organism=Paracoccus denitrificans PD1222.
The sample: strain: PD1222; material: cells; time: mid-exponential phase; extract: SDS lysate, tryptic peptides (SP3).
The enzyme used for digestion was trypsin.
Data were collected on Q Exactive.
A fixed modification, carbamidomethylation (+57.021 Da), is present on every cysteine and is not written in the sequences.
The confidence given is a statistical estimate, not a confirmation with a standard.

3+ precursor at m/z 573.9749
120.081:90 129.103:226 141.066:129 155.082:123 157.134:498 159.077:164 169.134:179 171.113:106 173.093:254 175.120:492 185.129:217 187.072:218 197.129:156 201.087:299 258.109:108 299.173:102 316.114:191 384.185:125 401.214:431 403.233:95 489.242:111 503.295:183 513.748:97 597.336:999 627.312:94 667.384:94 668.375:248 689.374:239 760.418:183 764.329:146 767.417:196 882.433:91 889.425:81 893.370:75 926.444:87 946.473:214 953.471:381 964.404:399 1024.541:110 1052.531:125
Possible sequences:
* ADAEERPIAVAPVPER 99%
Modifications: none
Theoretical neutral mass: 1718.8951 Da
Bond coverage: 9 of 15
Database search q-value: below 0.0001
Protein: Threonylcarbamoyl-AMP synthase (Pden_0435, A1AZ55)
Residues: 284-299
Taxon: Paracoccus denitrificans
Observed mass: 1718.903 Da
Fragment ions: internal IA-CO (157.13); a_2 (159.08); internal PV-CO (169.13); internal AV (171.11); y_1 (175.12); internal IA (185.13); b_2 (187.07); internal PV (197.13); b_3 (258.11); y_5^2 (299.17); y_3-NH3 (384.19); y_3 (401.21); y_5 (597.34); y_12^2 (667.38); y_6 (668.38); y_14^2 (767.42); b_8 (882.43); b_9 (953.47); a_10 (1024.54); b_10 (1052.53)
Another precursor seems to contribute: AEDAAWSLQR (2+, m/z 573.78): b_2 (201.09); b_3 (316.11); y_4 (503.30); y_5 (689.37); y_8 (946.47)